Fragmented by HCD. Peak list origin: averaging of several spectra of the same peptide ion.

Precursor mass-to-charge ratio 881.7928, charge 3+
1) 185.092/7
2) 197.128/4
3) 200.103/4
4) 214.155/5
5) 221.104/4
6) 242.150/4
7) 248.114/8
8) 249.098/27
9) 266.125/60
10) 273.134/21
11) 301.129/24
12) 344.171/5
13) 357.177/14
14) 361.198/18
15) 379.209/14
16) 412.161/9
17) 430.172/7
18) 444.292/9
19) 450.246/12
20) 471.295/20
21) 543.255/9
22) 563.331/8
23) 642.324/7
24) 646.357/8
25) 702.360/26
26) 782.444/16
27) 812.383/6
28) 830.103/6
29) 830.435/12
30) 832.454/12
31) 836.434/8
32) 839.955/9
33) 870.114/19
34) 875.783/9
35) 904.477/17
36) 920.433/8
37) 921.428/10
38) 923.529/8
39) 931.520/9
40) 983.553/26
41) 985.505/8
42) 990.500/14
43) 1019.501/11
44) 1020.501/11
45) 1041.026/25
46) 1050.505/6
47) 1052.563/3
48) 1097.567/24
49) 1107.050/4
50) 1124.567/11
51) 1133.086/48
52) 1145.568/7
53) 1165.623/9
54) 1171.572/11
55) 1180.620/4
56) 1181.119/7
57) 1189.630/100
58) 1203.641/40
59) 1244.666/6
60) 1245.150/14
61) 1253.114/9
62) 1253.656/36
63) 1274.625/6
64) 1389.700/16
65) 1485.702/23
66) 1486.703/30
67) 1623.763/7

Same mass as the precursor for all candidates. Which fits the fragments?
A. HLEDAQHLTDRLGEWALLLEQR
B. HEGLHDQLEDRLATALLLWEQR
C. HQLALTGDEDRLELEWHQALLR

Final answer: C, HQLALTGDEDRLELEWHQALLR. The counts of b and y ions that match are 3 for A, 1 for B and 16 for C.

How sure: 99%
Assigned peaks: 1189.63 y20^2+ | 266.13 b2 | 1133.09 y19^2+ | 1253.66 y21^2+ | 249.10 b2-NH3 | 1041.03 y17^2+ | 1097.57 y18^2+ | 904.48 y14^2+ | 782.44 y12^2+ | 990.50 y16^2+ | 1245.15 y21-NH3^2+ | 379.21 b3 | 450.25 b4 | 1124.57 y19-NH3^2+ | 839.96 y13^2+ | 875.78 parent-H2O^3+ | 248.11 b2-H2O | 836.43 b8 | 923.53 y7 | 563.33 b5 | 1181.12 y20-NH3^2+ | 214.16 int(QL-CO) | 1180.62 y20-H2O^2+ | 242.15 int(QL) | 200.10 int(QA) | 1052.56 y8